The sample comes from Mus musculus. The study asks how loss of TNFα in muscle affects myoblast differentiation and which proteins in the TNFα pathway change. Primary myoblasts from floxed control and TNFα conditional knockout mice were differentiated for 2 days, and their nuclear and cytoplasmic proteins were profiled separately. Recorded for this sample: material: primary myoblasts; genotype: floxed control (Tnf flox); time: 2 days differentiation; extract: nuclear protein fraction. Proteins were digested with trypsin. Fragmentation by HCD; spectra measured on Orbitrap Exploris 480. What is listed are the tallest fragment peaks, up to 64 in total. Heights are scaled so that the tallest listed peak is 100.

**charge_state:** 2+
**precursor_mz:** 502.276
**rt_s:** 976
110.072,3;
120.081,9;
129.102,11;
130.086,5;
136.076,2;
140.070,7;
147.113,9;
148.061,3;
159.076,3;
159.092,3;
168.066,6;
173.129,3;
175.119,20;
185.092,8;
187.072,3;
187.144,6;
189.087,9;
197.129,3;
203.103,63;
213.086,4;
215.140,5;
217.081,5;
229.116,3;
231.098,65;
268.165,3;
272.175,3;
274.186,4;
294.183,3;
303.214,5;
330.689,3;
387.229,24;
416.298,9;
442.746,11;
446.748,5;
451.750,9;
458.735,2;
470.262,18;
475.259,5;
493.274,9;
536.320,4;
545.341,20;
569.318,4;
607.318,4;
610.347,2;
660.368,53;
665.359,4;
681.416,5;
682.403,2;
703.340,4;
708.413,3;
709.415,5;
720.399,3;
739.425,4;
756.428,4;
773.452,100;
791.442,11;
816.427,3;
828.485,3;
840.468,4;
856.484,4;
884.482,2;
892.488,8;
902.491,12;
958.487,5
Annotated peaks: 175.119 y1 +R, 303.214 y2 +K, 416.298 y3 +L, 545.341 y4 +E, 660.368 y5 +D, 330.689 y5^2, 773.452 y6 +L, 387.229 y6^2, 902.491 y7 +E, 451.750 y7^2, 231.098 b2 +TE, 756.428 y6-17, 884.482 y7-18, 442.746 y7-18^2, 213.086 b2-18, 203.103 a2, 493.274 precursor-18^2, 229.116 internal LD
Assignment: TELDELKR (99%)
Chemical formula: C42H74N12O16; Calculated mass: 1002.5346 Da; Matched intensity: 64%; Bonds covered: 7 of 7; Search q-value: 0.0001